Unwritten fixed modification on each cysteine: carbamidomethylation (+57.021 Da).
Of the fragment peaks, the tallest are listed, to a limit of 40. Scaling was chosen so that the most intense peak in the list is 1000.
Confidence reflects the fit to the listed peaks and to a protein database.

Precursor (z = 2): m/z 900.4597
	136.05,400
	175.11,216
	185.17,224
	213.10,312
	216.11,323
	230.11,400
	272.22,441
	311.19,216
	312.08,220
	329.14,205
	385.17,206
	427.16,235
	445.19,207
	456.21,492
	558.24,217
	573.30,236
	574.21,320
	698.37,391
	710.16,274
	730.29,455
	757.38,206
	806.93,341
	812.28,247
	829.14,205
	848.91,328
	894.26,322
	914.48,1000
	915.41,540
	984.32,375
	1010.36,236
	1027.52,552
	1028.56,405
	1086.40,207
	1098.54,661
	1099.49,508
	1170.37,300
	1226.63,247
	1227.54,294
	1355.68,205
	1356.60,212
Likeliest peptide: SQTQEQAISELEALPR [99%]
Chemical formula: C75H126N22O29; Theoretical neutral mass: 1798.9061 Da; Mass error: -0.7 ppm; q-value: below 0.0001; Protein: DUF4351 domain-containing protein (Tery_3289, Q10ZC5); Protein positions: 173-188; Taxon: Trichodesmium erythraeum; Observed mass: 1798.905 Da; Order taken from the database: S1-Q2, T3-Q4, S9-E10, L11-E12
Interpreted peaks:
m/z 175.11: y1
m/z 216.11: b2
m/z 272.22: y2
m/z 385.17: y3
m/z 427.16: b4-H2O
m/z 445.19: b4
m/z 456.21: y4
m/z 574.21: b5
m/z 698.37: y6
m/z 914.48: y8
m/z 915.41: y8 isotope
m/z 1027.52: y9
m/z 1028.56: y9 isotope
m/z 1098.54: y10
m/z 1099.49: y10 isotope
m/z 1226.63: y11
m/z 1355.68: y12
m/z 1356.60: y12 isotope

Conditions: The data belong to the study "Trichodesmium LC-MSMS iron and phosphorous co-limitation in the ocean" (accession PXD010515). The sample analysed here came from Trichodesmium erythraeum IMS101. Experimental condition: strain: IMS101. Protease for the digest: trypsin. Tandem mass spectra were obtained on Orbitrap Fusion. Fragment m/z values are accurate only to about 0.5.